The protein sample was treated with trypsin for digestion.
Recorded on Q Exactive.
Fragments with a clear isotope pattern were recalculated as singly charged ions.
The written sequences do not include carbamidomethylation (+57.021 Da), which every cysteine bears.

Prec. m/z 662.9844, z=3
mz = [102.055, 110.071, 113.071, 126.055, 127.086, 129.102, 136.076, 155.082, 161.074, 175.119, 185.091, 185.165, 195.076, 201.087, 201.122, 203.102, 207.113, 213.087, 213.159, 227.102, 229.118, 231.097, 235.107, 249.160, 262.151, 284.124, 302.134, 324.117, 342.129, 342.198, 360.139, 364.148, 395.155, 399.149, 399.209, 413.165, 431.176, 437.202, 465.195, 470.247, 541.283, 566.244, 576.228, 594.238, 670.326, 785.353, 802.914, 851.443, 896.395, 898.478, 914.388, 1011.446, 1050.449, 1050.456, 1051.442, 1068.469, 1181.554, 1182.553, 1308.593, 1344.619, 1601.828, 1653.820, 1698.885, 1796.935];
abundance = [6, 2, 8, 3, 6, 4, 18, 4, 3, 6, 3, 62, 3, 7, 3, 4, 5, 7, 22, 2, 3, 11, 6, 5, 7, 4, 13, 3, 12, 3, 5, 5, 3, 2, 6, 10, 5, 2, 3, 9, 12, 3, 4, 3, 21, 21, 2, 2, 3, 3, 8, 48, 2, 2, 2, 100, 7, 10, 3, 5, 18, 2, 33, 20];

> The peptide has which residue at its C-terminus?
The residue is arginine (R).

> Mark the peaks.
y1 +R (175.119); y2 +S (262.151); y3 +H (399.209); y4 +A (470.247); y5 +A (541.283); y6 +E (670.326); y7 +D (785.353); y8 +E (914.388); y9 +P (1011.446); y10 +G (1068.469); y11 +L (1181.554); y12 +Y (1344.619); b2 +IV (213.159); b3 +E (342.198); y10-H2O (1050.456); y10-NH3 (1051.442); a2 (185.165); int GP-CO (127.086); int GP (155.082); int EA (201.087); int VE-CO (201.122); int ET-CO (203.102); int AY-CO (207.113); int ET-H2O (213.087); int PE (227.102); int VE (229.118); int ET (231.097); int AY (235.107); int GPE (284.124); int TEA (302.134); int PED-H2O (324.117); int PED (342.129); int ETE (360.139); int EAY (364.148); int GPED (399.149); int ETEA (431.176); int TEAY (465.195); Imm-E (102.055); Imm-H (110.071); Imm-Y (136.076)

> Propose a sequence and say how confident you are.
IVETEAYLGPEDEAAHSR, 99%

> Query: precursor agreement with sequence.
Since the calculated m/z is 662.9850, the error works out to -0.8 ppm.

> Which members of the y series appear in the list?
y1, y2, y3, y4, y5, y6, y7, y8, y9, y10, y11 and y12.